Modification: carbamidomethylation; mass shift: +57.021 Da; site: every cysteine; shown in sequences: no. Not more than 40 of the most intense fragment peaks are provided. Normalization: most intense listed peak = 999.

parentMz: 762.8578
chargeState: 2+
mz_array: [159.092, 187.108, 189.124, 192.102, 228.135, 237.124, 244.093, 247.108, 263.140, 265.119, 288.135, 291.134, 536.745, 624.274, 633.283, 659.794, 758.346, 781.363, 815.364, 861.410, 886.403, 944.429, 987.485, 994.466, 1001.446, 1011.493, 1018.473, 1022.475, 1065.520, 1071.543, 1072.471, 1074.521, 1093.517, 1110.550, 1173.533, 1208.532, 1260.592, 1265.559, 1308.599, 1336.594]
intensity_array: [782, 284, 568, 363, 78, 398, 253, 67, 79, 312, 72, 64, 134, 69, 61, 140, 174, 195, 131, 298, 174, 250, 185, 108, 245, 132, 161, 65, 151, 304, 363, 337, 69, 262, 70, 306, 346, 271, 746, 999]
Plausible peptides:
* YTWSSRGPSADGALG [0.99]
Modified residues: none; Theoretical neutral mass: 1523.7005 Da; Share of listed intensity explained: 63%; Cleavages seen: 9 of 14; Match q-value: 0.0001; Taxon: Mus musculus; Residues whose order the peaks leave open: Y1-T2, S5-R6, G7-S9, L14-G15
Assignments: 189.124 y2; 987.485 y11; 1074.521 y12; 1260.592 y13; 265.119 b2; 781.363 b6; 1022.475 b9; 1093.517 b10; 1208.532 b11; 1265.559 b12; 633.283 b12(2+); 1336.594 b13; 247.108 b2-H2O; 624.274 b12-H2O(2+); 659.794 b13-H2O(2+); 237.124 a2; 1065.520 a10; 1308.599 a13; 244.093 int(ADG); 288.135 int(TW); 159.092 imm W

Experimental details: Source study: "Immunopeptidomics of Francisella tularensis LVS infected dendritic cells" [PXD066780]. Note that the peptides were measured with no protease digestion. Acquired on Q Exactive.